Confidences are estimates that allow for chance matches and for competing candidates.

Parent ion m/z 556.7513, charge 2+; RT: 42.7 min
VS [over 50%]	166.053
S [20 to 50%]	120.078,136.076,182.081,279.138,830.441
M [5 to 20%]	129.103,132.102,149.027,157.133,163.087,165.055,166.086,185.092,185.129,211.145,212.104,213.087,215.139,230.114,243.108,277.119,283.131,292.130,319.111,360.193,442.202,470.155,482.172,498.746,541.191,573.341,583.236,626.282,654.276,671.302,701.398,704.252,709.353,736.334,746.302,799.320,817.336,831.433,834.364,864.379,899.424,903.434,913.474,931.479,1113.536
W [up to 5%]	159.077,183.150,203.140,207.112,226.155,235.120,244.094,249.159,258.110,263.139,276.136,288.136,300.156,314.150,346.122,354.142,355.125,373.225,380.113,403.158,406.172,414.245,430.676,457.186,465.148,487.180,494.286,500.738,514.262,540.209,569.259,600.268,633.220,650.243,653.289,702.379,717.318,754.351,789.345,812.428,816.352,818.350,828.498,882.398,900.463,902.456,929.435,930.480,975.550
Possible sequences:
  IADENGAYLM[Oxidation] | 99%
Mods: oxidation on M10
Precursor mass error: +2.2 ppm
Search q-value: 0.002
Residues the ladder does not order: I1-A2, E4-G6
Peak annotations:
y1	166.053
y2	279.138
y3	442.202
b2	185.129
b3	300.156
b6	600.268
b7	671.302
b8	834.364
y2-CH4SO	215.139
y8-CH4SO	864.379
b6-NH3	583.236
b7-H2O	653.289
b7-NH3	654.276
b8-H2O	816.352
b8-NH3	817.336
b9-H2O	929.435
a2	157.133
NGA internal	243.108
GAY internal	292.130
NGAY internal	406.172
imm Y	136.076
Likely interfering peptide: KPFSLQETY (2+), giving y1 182.081, b2 226.155, y2 283.131, b3 373.225, b5 573.341, b6 701.398, b7 830.441

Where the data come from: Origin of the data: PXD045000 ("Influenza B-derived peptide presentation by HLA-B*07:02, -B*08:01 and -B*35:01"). The sample originates from Homo sapiens. Sample conditions: strain: C1R.B*35:01; material: B-lymphoblastoid cells; genotype: transfected with HLA-B*35:01; treatment: uninfected; extract: HLA class I peptides immunopurified with W6/32 antibody; fraction: pool 7. Which protease was used? None; the peptides were measured undigested. The mass spectrometer was Q Exactive.